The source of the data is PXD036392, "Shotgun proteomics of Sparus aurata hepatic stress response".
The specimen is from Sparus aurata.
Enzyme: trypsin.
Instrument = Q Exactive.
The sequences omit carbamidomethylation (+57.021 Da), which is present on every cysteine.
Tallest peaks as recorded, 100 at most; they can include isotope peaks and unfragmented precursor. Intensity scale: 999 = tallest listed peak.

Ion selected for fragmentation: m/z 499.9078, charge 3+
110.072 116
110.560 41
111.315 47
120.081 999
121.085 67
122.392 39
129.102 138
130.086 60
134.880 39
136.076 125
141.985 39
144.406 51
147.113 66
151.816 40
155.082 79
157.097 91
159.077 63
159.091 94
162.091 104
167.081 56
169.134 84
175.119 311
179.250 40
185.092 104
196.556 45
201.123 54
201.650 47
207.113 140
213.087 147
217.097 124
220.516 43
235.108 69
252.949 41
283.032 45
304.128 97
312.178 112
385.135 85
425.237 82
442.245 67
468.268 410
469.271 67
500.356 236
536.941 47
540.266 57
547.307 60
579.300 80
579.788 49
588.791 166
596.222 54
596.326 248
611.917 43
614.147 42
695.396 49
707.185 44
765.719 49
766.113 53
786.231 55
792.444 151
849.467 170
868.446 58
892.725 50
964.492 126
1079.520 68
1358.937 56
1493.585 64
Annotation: imm F 120.081; y4 468.268; y1 175.119; y5 596.326; y8 849.467; y11++ 588.791; y7 792.444; internal PD 213.087; a2 207.113; internal GV-CO 129.102; y9 964.492; b2-H2O 217.097; imm H 110.072; y2 312.178; internal SP 185.092; b3-H2O 304.128; internal GV 157.097; internal PDN[Deamidated]G 385.135; y8++ 425.237; y5-NH3 579.300; internal GP 155.082; b2 235.108; y10 1079.520; imm F iso1 121.085; y4 iso1 469.271; y10++ 540.266; internal SP-H2O 167.081; y6 695.396; y11-H2O++ 579.788
Ranking:
#1 FSSPDN[Deamidated]GPVQGVHR, very strong, 99%
Molecular formula: C64H96N20O22 | Calculated monoisotopic mass: 1496.7008 Da | Precursor error: +0.5 ppm | Matched intensity: 67% | Bonds covered: 11 of 13 | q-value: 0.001 | Protein match: Asialoglycoprotein receptor-like 1 (LOC115581781, A0A671X8R6) | Protein positions: 25-38 | Organism: Sparus aurata | Measured neutral mass: 1496.702 Da